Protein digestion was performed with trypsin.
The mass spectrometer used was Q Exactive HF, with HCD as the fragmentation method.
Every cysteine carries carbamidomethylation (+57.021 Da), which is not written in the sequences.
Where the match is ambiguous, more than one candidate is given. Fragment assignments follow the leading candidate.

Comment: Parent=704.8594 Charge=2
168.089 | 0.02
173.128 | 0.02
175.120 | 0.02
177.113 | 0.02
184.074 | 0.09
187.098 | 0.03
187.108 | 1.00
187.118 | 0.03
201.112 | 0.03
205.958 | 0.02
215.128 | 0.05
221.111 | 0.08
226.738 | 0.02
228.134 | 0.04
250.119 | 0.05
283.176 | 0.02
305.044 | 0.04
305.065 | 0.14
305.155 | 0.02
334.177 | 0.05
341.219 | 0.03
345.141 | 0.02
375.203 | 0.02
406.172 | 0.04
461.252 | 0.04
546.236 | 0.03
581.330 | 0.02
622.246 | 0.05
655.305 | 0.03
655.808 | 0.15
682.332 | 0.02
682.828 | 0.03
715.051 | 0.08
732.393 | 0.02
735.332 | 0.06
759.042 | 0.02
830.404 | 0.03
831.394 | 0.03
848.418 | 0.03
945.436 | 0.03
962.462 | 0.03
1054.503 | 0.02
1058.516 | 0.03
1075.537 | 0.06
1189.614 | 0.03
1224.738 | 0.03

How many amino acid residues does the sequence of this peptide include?
Number of residues: 12.

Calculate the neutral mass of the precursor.
Evaluating 2 × (m/z − 1.00728) gives 1407.704 Da.

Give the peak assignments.
187.108 (y2) | 228.134 (internal-IN) | 250.119 (a2) | 334.177 (y3) | 341.219 (internal-IIN) | 345.141 (internal-QTD) | 375.203 (internal-NLF) | 406.172 (b3) | 622.246 (b5) | 735.332 (b6) | 830.404 (b7-H2O) | 831.394 (b7-NH3) | 848.418 (b7) | 945.436 (b8-NH3) | 962.462 (b8) | 1058.516 (b9-NH3) | 1075.537 (b9)

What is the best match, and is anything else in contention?
NYQTDIINLFPA, 99%